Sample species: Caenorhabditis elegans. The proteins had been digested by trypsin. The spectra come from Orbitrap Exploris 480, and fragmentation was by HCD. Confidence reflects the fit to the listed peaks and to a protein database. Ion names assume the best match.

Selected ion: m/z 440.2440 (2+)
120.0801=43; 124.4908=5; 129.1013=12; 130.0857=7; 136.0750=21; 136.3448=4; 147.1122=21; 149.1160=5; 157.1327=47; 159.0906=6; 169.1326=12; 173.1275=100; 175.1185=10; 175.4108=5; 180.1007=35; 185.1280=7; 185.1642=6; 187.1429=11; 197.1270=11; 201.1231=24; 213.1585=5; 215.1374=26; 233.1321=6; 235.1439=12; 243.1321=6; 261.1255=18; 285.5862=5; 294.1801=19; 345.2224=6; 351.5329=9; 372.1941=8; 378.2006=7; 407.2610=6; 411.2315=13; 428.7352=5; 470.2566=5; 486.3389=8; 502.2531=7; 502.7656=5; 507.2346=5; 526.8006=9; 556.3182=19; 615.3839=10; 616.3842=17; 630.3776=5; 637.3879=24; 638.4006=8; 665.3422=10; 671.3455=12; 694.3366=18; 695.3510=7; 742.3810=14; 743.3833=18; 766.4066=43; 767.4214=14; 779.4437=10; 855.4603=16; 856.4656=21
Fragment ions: y_1 (147.1122) | y_2 (294.1801) | y_3 (407.2610) | y_5 (665.3422) | y_6 (766.4066) | b_2 (215.1374) | y_1-H2O (129.1013) | y_1-NH3 (130.0857) | b_2-H2O (197.1270) | a_2 (187.1429) | F immonium (120.0801)
Proposed sequence: ITEELFK
Assignment confidence: 95%
Molecular formula: C41H66N8O13
Error: -1.7 ppm
Intensity explained: 25%
Backbone bonds with an ion: 5 of 6
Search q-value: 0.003
Protein match: Xpo1 domain-containing protein (tsr-1, A0A3P6NNQ0)
Position in protein: 212-218
Taxon: Caenorhabditis elegans
Stretches of unproven order: none